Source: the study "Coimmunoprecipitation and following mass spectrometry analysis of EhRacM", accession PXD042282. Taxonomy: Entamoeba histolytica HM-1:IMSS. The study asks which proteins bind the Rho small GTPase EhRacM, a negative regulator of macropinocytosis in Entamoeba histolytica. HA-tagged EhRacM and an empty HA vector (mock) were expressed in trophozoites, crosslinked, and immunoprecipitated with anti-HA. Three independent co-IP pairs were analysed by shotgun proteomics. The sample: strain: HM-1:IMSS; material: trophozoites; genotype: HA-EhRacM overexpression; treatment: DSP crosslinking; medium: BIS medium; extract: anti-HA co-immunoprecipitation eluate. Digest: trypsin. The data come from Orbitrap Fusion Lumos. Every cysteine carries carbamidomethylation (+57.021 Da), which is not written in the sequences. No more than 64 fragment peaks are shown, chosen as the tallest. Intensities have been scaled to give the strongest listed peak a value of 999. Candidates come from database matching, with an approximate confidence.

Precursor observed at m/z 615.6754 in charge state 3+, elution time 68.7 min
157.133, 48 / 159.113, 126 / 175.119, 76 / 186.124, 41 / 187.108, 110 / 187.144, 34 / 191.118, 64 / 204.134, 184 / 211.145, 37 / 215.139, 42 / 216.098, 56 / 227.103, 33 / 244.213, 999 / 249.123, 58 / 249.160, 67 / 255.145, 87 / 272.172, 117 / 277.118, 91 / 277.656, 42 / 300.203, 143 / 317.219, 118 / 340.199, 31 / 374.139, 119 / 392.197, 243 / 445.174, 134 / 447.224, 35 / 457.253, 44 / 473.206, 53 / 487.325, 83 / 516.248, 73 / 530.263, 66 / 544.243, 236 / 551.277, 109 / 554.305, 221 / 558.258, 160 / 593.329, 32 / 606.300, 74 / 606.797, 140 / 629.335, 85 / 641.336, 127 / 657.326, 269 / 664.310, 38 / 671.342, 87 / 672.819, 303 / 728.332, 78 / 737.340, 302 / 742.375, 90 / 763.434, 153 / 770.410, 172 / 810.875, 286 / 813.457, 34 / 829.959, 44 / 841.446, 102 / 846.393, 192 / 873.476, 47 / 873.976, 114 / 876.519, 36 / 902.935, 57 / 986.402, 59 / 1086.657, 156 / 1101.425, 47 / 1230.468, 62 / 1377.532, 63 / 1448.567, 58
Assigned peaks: 204.134 [y_2]; 317.219 [y_3]; 159.113 [y_3²⁺]; 487.325 [y_5]; 763.434 [y_7]; 876.519 [y_8]; 1086.657 [y_10]; 829.959 [y_15²⁺]; 873.476 [y_16²⁺]; 187.108 [b_2]; 186.124 [y_2-H2O]; 671.342 [b_12-NH3²⁺]; 841.446 [b_16-NH3²⁺]
Matches:
#1 VSTNNDKPLIFEGIIGK (99%)
Chemical formula: C83H137N21O26
Backbone bonds with an ion: 8 of 16
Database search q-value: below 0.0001
Protein: Vps53 N-terminal domain-containing protein (EHI_073620, C4LXM2)
Position in protein: 334-350
Species: Entamoeba histolytica
Precursor neutral mass: 1844.004 Da
Stretches of unproven order: T3-K7, P8-L9, F11-E12, G13-I14, G16-K17